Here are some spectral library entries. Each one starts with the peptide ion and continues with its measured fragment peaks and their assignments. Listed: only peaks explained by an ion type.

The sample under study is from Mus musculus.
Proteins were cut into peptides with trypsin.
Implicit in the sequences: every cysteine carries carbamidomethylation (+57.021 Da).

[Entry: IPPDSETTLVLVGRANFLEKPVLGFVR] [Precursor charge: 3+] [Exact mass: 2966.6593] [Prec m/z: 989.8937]
* 120.0807=3 (imm F)
* 171.1124=2 (int(LG))
* 175.1189=5 (y1)
* 183.1492=18 (a2)
* 211.1439=12 (b2)
* 213.0866=2 (int(PD))
* 310.1405=3 (int(PPD))
* 526.2144=2 (int(PPDSE))
* 787.4827=5 (y7)
* 841.4001=1 (b8)
* 851.9943=3 (y15++)
* 901.5337=2 (y16++)
* 915.5787=3 (y8)
* 919.8500=10 (y25+++)
* 952.1990=100 (y26+++)
* 958.0679=5 (y17++)
* 1007.6011=6 (y18++)
* 1064.1361=4 (y19++)
* 1114.6696=5 (y20++)
* 1165.2048=6 (y21++)
* 1229.7147=2 (y22++)
* 1273.2291=8 (y23++)
* 1330.7415=5 (y24++)
* 1370.2689=1 (y25-H2O++)
* 1370.7601=4 (y25-NH3++)
* 1379.2732=55 (y25++)
* 1427.7988=3 (y26++)
//
Est. probability: 0.99